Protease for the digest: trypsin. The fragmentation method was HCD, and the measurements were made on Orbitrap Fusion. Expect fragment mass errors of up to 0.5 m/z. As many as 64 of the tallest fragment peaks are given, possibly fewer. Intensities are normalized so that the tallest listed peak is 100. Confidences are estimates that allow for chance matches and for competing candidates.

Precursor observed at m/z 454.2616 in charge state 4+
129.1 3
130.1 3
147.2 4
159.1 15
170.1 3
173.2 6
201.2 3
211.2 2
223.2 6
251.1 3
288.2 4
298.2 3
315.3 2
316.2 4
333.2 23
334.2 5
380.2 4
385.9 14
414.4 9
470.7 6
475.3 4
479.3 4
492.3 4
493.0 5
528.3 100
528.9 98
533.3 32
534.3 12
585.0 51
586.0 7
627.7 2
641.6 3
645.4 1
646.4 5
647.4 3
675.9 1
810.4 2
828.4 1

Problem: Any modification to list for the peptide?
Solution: No, there is none to report.

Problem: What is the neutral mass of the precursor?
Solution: Computed: 1813.017 Da. Method: (m/z − 1.00728) × 4.

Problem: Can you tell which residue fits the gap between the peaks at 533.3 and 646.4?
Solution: The distance between the peaks is 113.1, which fits the residue mass of leucine or isoleucine (L/I), 113.1.

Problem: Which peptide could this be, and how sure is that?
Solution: ARGTRLDGLDLISIWK - 99%

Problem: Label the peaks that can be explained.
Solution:
147.2,y1
333.2,y2
533.3,y4
646.4,y5
385.9,b7++
414.4,b8++
470.7,b9++
528.3,b10++
585.0,b11++
641.6,b12++
129.1,y1-H2O
130.1,y1-NH3
316.2,y2-NH3
159.1,imm W
534.3,y4 iso1
647.4,y5 iso1